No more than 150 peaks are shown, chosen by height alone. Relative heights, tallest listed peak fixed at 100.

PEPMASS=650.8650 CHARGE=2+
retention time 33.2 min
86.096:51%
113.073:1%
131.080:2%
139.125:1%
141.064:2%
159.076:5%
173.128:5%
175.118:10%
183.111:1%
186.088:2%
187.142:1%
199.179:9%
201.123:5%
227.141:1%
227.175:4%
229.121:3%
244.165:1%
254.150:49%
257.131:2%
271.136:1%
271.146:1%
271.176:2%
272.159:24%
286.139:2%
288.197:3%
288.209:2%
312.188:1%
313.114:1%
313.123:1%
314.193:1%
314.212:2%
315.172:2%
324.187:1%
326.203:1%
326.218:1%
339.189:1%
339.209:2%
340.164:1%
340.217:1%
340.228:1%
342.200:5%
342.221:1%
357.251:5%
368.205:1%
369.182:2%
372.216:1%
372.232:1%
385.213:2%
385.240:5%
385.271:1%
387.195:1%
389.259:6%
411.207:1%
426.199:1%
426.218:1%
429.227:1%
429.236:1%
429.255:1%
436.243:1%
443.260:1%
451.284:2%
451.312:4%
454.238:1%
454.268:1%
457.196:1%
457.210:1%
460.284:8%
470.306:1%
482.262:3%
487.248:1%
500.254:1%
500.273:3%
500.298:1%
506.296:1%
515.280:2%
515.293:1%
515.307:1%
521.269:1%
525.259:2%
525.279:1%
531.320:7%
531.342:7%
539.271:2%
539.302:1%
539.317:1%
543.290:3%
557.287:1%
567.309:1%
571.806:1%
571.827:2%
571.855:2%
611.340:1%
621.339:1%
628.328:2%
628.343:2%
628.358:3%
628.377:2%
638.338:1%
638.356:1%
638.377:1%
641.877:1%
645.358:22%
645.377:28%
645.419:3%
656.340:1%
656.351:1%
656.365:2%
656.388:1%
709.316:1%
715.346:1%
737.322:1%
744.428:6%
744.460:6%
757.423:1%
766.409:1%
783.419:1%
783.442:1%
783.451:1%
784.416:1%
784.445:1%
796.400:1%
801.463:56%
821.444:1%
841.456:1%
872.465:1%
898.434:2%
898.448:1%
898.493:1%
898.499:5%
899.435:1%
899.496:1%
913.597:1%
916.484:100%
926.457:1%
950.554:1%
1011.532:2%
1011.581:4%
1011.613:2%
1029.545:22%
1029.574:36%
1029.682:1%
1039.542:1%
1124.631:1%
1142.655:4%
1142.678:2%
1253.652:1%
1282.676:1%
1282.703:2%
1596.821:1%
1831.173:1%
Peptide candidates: {"ASLLDGVNAATLR": "99%"}
Modifications: none
Error: +0.6 ppm
Cleavages seen: 10 of 12
Source protein: Large ribosomal subunit protein bL19 (rplS, A0A2U8NKF0)
Protein positions: 2-14
Stretches of unproven order: A1-S2, A10-T11
Assignments: 86.10 (imm(L/I)), 131.08 (a2), 141.06 (b2-H2O), 159.08 (b2), 173.13 (int. SL-CO), 175.12 (y1), 183.11 (int. SL-H2O), 186.09 (int. NA), 199.18 (int. LL-CO), 201.12 (int. SL), 227.18 (int. LL), 244.17 (a3), 254.15 (b3-H2O), 271.18 (y2-NH3), 272.16 (b3), 286.14 (int. LDG), 288.20 (y2), 342.20 (int. LLD), 357.25 (a4), 385.24 (b4), 429.24 (int. SLLD), 443.26 (y4-NH3), 460.28 (y4), 482.26 (b5-H2O), 500.27 (b5), 515.29 (y10 2+), 531.32 (y5), 539.27 (b6-H2O), 557.29 (b6), 571.83 (y11 2+), 628.34 (y6-NH3), 638.36 (b7-H2O), 645.38 (y6), 656.37 (b7), 744.43 (y7), 783.44 (y8-H2O), 784.42 (y8-NH3), 784.45 (y8-H2O 13C), 801.46 (y8), 841.46 (b9), 916.48 (y9), 1029.57 (y10), 1124.63 (y11-H2O), 1142.66 (y11)

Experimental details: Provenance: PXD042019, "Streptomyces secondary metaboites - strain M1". The sample is from Streptomyces globisporus. Conditions of this sample: strain: M1 (rhizosphere isolate); material: mycelium (intracellular proteins); time: 3 days; extract: tryptic/Lys-C peptides of TCA-precipitated protein. Protease: trypsin. The measurements were made on TripleTOF 5600.